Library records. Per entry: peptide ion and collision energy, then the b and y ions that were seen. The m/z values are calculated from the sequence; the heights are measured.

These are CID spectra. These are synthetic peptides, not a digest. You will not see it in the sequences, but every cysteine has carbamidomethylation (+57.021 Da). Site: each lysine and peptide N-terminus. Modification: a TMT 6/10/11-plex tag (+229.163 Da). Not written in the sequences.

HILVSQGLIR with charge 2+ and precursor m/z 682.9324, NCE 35
288.20 : 1 y2 | 367.23 : 56 b1 | 401.29 : 3 y3
454.28 : 4 b6++ | 458.31 : 7 y4 | 480.31 : 48 b2
482.79 : 44 b7++ | 539.33 : 4 b8++ | 586.37 : 9 y5
593.40 : 52 b3 | 595.88 : 4 b9++ | 673.40 : 63 y6
692.47 : 20 b4 | 772.47 : 44 y7 | 779.50 : 5 b5
885.55 : 100 y8 | 907.56 : 7 b6 | 964.58 : 8 b7
998.64 : 84 y9 | 1077.66 : 17 b8 | 1190.75 : 16 b9

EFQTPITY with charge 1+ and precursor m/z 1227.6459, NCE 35
359.21 : 5 b1 | 493.27 : 3 y4 | 506.28 : 14 b2
594.31 : 2 y5 | 634.34 : 48 b3 | 735.39 : 100 b4
832.44 : 3 b5 | 869.44 : 2 y7 | 945.52 : 47 b6
1046.57 : 67 b7

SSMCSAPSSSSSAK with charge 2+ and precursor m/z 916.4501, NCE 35
317.20 : 3 b1 | 376.28 : 13 y1 | 404.23 : 8 b2
447.31 : 7 y2 | 534.34 : 8 y3 | 535.27 : 10 b3
621.38 : 10 y4 | 649.32 : 1 y11++ | 695.31 : 13 b4
708.41 : 11 y5 | 714.84 : 1 y12++ | 758.35 : 7 y13++
782.34 : 30 b5 | 795.44 : 10 y6 | 853.37 : 68 b6
882.47 : 12 y7 | 950.43 : 3 b7 | 979.53 : 100 y8
1037.46 : 4 b8 | 1050.56 : 19 y9 | 1124.49 : 3 b9
1137.59 : 16 y10 | 1211.52 : 4 b10 | 1297.63 : 12 y11
1298.56 : 9 b11 | 1385.59 : 4 b12 | 1428.67 : 6 y12
1456.62 : 5 b13 | 1515.70 : 5 y13